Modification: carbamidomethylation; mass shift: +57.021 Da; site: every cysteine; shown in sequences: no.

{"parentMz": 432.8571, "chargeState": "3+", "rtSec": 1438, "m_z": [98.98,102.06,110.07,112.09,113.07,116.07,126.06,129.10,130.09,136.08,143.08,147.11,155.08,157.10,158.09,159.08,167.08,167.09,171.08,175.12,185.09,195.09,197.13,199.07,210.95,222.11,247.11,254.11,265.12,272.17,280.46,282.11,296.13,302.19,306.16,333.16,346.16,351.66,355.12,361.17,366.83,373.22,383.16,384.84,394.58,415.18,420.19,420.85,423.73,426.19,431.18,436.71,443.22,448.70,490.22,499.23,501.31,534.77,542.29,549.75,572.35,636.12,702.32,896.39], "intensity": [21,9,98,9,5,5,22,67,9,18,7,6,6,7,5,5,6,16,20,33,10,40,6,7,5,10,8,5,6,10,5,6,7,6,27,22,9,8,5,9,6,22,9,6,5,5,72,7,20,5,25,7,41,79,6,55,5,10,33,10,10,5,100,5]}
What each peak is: 175.12 is y1, 306.16 is y2, 443.22 is y3, 222.11 is y3(2+), 542.29 is y4, 702.32 is y5, 351.66 is y5(2+), 420.19 is y6(2+), 448.70 is y7(2+), 499.23 is y8(2+), 333.16 is y8(3+), 549.75 is y9(2+), 366.83 is y9(3+), 199.07 is b2, 158.09 is y1-NH3, 426.19 is y3-NH3, 490.22 is y8-H2O(2+), 282.11 is b3-H2O, 383.16 is b4-H2O, 171.08 is a2, 159.08 is TG internal, 167.09 is GH-CO internal, 195.09 is GH internal, 296.13 is TGH internal, 355.12 is GHC internal, 110.07 is H immonium, 112.09 is R-NH3 immonium
Possible peptides: {"[Gln->pyro-Glu]-QSTTGHCVHMR": "very high, 99%"}
Precursor mass error: -0.3 ppm; Intensity explained: 65%; Backbone bonds with an ion: 9 of 10

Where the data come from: In terms of species, the sample is from Homo sapiens. Recorded for this sample: material: lung tissue; clinical group: lung adenocarcinoma tumor; method: nanoLC-MS/MS, Q Exactive Plus, data-dependent, label-free. Spectra were acquired by HCD fragmentation.